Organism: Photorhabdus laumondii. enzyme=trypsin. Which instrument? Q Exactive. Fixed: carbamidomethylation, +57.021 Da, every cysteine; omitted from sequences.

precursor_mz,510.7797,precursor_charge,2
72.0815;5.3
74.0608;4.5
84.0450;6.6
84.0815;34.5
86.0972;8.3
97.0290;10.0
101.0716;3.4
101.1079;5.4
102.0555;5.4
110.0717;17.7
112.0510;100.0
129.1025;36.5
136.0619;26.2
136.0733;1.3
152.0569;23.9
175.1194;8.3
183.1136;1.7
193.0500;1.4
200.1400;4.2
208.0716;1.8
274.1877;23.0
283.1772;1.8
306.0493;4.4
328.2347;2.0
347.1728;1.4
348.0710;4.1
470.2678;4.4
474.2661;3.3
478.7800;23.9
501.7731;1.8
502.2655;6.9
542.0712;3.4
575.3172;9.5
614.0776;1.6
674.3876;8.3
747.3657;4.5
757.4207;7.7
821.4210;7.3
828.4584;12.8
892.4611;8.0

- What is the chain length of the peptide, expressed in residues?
  9 residues long.

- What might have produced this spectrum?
  KAM[Oxidation]VTAEVR - 0.99

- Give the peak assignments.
  84.0815 imm K-NH3
478.7800 precursor-CH4SO++
274.1877 y2
828.4584 y8-CH4SO
575.3172 y5
674.3876 y6
175.1194 y1
892.4611 y8
757.4207 y7-CH4SO
821.4210 y7
502.2655 precursor-NH3++
84.0450 imm E-H2O
101.1079 a1
102.0555 imm E
72.0815 imm V
747.3657 b7
74.0608 imm T
200.1400 b2
474.2661 y4
283.1772 b3-CH4SO
501.7731 precursor-H2O++
183.1136 b2-NH3
347.1728 b3